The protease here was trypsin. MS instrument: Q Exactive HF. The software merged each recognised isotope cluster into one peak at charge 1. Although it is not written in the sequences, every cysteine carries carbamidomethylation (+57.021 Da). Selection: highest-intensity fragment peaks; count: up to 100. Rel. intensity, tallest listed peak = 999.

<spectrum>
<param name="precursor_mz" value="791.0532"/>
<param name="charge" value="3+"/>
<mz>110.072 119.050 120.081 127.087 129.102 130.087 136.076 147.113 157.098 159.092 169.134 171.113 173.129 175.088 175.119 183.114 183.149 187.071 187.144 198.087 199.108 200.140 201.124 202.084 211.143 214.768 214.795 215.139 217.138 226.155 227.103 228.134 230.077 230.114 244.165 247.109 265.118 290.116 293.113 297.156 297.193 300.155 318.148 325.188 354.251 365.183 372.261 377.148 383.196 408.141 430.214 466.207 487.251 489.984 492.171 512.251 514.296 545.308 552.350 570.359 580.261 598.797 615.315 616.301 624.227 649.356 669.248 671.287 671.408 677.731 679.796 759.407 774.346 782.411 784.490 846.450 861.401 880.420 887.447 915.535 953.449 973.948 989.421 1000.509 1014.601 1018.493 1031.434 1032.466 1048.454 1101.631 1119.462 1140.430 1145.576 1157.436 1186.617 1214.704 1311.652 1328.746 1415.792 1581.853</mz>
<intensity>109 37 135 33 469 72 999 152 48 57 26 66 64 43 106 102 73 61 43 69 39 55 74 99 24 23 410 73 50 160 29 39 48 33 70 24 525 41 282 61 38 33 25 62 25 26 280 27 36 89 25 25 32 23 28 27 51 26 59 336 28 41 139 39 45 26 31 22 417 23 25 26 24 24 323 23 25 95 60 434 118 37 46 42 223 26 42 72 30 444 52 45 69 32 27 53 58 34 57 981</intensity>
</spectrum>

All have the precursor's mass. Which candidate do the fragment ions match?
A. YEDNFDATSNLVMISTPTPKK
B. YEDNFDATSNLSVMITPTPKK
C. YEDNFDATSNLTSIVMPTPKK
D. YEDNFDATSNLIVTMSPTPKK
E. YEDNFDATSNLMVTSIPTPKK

Answer: B
How many b and y ions match? 12 for A, 15 for B, 11 for C, 11 for D and 11 for E.

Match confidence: 99%
Explained peaks: 147.113 y1, 372.261 y3, 570.359 y5, 671.408 y6, 784.490 y7, 915.535 y8, 1014.601 y9, 1101.631 y10, 1214.704 y11, 1328.746 y12, 1415.792 y13, 293.113 b2, 408.141 b3, 669.248 b5, 1157.436 b10, 129.102 y1-H2O, 130.087 y1-NH3, 354.251 y3-H2O, 552.350 y5-H2O, 265.118 a2, 171.113 int TP-CO, 173.129 int LS-CO, 183.114 int LS-H2O, 187.071 int DA, 187.144 int IT-CO, 199.108 int TP, 200.140 int NL-CO, 201.124 int LS, 202.084 int SN, 215.139 int IT, 226.155 int PK, 228.134 int NL, 230.077 int DN, 300.155 int TPT, 318.148 int SVM, 377.148 int DNF, 492.171 int DNFD, 120.081 F immonium, 136.076 Y immonium